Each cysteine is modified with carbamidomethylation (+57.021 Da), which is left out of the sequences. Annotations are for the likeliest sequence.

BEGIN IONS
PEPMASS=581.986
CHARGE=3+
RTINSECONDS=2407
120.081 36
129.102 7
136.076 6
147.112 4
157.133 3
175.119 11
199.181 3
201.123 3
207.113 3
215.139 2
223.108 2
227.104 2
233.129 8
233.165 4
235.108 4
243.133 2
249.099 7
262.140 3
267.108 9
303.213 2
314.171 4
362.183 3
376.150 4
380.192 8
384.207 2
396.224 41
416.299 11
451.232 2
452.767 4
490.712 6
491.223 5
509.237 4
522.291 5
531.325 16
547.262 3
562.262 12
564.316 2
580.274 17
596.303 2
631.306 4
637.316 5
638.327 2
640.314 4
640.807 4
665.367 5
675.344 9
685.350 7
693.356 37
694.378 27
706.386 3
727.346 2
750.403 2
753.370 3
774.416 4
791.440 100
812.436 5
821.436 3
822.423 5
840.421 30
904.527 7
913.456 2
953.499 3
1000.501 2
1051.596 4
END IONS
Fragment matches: 120.081 -> Imm-F | 136.076 -> Imm-Y | 175.119 -> y1 | 215.139 -> internal LE-CO | 243.133 -> internal LE | 249.099 -> b2-H2O | 267.108 -> b2 | 303.213 -> y2 | 314.171 -> internal LEA | 362.183 -> b3-H2O | 376.150 -> internal PYD | 380.192 -> b3 | 396.224 -> y6++ | 416.299 -> y3 | 451.232 -> internal HLEA | 452.767 -> y7++ | 491.223 -> b4-H2O | 509.237 -> b4 | 531.325 -> y4 | 562.262 -> b5-H2O | 580.274 -> b5 | 675.344 -> b6-H2O | 693.356 -> b6 | 694.378 -> y5 | 774.416 -> y6-NH3 | 791.440 -> y6 | 822.423 -> b7-H2O | 840.421 -> b7 | 904.527 -> y7 | 953.499 -> b8 | 1051.596 -> y8
Proposed peptides:
- EHLEALFLPYDLKR (prob. 0.99)
Modified residues: none
Molecular formula: C82H126N20O22
Matched intensity: 78%
Source protein: RNA cytidine acetyltransferase (Nat10, Q8K224)
Residues: 811-824
Measured neutral mass: 1742.936 Da
Order not fixed by the main ion series: E1-H2

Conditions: The material is from Mus musculus. Proteolysis was carried out with trypsin. Tandem mass spectra were obtained on Q Exactive by means of HCD fragmentation.